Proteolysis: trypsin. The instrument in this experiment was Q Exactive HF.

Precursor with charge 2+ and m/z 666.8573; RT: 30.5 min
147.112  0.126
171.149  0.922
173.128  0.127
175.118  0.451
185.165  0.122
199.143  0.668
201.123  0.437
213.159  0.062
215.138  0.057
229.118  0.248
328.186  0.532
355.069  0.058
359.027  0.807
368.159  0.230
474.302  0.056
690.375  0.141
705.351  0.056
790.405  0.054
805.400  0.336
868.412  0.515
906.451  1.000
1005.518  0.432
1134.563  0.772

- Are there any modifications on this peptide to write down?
  Nope.

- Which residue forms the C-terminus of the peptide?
  Residue: arginine (R).

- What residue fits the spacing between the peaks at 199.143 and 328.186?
  The gap amounts to 129.043; the matching residue is glutamate (E) at residue mass 129.043.

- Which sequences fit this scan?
  VVEVTDTDVVTR (0.99)

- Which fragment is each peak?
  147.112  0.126 ?
171.149  0.922 a2+
173.128  0.127 internal VT-CO
175.118  0.451 y1+
185.165  0.122 ?
199.143  0.668 b2+
201.123  0.437 internal VT
213.159  0.062 ?
215.138  0.057 ?
229.118  0.248 internal VE
328.186  0.532 b3+
355.069  0.058 ?
359.027  0.807 ?
368.159  0.230 ?
474.302  0.056 y4+
690.375  0.141 y6+
705.351  0.056 ?
790.405  0.054 ?
805.400  0.336 y7+
868.412  0.515 ?
906.451  1.000 y8+
1005.518  0.432 y9+
1134.563  0.772 y10+

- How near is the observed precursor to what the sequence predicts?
  The computed m/z is 666.8539; the error is therefore +5.1 ppm.

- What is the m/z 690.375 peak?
  mz=690.375; ion=y6+; description=the last 6 residues (TDVVTR), charge 1+

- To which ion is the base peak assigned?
  What appears at m/z 906.451 is y8+, namely the last 8 residues (TDTDVVTR), charge 1+.